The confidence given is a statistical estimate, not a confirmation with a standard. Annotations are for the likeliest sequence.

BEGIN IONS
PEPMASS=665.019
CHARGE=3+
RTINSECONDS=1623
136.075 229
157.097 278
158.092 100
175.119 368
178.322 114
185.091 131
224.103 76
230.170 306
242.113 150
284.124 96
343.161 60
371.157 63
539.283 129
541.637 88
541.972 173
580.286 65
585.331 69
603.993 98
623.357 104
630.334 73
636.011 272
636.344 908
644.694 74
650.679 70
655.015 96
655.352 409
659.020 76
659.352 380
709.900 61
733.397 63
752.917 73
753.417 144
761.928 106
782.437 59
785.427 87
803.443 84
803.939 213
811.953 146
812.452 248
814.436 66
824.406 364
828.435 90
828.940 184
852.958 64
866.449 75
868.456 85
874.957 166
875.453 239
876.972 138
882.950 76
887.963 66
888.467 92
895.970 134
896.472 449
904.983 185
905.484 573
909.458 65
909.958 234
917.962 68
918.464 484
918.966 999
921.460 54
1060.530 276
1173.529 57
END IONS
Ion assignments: 175.12 y1 +R, 580.29 y6, 824.41 y8 +PF, 539.28 y10^2+ +PR, 811.95 y13^2+ +TSK(+229.16), 904.98 y15^2+ +GE, 636.01 y16^3+ +P, 185.09 b2 +SP, 242.11 b3 +G, 371.16 b4 +E, 585.33 b9^2+, 828.44 b15^2+, 909.96 b16^2+ +Y, 158.09 y1-NH3, 1060.53 y10-NH3, 752.92 y12-NH3^2+, 803.44 y13-NH3^2+, 895.97 y15-H2O^2+, 896.47 y15-NH3^2+, 224.10 b3-H2O, 157.10 a2, 343.16 a4, 659.02 parent-H2O^3+, 659.35 parent-NH3^3+, 284.12 internal PGE, 136.08 Y immonium, 230.17 tag ion, 812.45 y13^2+ isotope
Rank 1: SPGETSK(+229.16)PRPFAGGGYR (confidence 0.99)
Chemical formula: C85[13C]4H138N25[15N]O26
Theoretical neutral mass: 1992.0380 Da
Explained intensity: 44%
Source protein: NSFL1 cofactor p47 (NSFL1C, Q9UNZ2)
Observed mass: 1992.035 Da
Residues the ladder does not order: T5-K7, P8-R9, P10-F11, A12-G15

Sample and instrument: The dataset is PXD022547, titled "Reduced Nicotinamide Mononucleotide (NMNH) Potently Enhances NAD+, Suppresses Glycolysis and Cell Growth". Species of origin: Homo sapiens. Experimental condition: material: cultured cells. The sample was digested using trypsin. How were the spectra acquired? On Orbitrap Fusion Lumos, using HCD.